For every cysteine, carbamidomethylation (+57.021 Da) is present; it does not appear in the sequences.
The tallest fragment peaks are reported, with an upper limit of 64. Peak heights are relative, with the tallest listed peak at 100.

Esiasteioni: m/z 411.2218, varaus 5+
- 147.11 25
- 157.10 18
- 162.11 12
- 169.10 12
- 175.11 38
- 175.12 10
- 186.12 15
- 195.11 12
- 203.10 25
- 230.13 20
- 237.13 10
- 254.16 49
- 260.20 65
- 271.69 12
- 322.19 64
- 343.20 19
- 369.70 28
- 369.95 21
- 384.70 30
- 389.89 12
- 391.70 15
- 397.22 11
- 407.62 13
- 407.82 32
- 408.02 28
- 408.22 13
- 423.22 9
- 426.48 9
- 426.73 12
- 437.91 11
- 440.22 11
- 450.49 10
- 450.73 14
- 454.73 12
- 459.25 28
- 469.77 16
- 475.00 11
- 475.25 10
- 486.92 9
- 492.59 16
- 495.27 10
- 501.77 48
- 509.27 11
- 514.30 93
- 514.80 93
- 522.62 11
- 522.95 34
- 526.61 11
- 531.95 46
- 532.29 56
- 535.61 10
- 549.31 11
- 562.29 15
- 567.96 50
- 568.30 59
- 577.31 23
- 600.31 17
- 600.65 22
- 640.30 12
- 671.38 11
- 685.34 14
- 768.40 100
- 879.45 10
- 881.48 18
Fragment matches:
y1 +R 175.12
y2 +F 322.19
y3 +H 459.25
y3^2+ 230.13
y5 +PE 685.34
y6^2+ +P 391.70
y7 +P 879.45
y7^2+ 440.22
y11^3+ 492.59
y12^3+ +E 535.61
y13^3+ +P 567.96
y14^3+ +P 600.31
b2 +RP 254.16
b5 +PPE 577.31
b8^2+ +HFR 509.27
b13^3+ 531.95
b2-NH3 237.13
a5 549.31
precursor-H2O^5+ 407.62
precursor-NH3^5+ 407.82
precursor-NH3^5+ M+1 408.02
precursor-NH3^5+ M+2 408.22
b13^3+ M+1 532.29
y13^3+ M+1 568.30
y14^3+ M+1 600.65
Putative IDs:
1) RPPPEHFRRPPPEHFR (prob. 99%)
PTMs: none | Formula: C94H138N32O21 | Monoisotopic mass: 2051.0714 Da | Share of listed intensity explained: 40% | Cleavages seen: 11 of 15 | Protein match: RNA-binding protein 12B (RBM12B, Q8IXT5) | Taxon: Homo sapiens | Order not fixed by the main ion series: R1-P2, H6-R8, P12-E13

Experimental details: Derived from Homo sapiens. Sample details: strain: U2OS; treatment: hydroxyurea; time: 2 h; extract: His10-SUMO-2 conjugate purification (denaturing). Protein cleavage by trypsin. Fragmentation technique: HCD.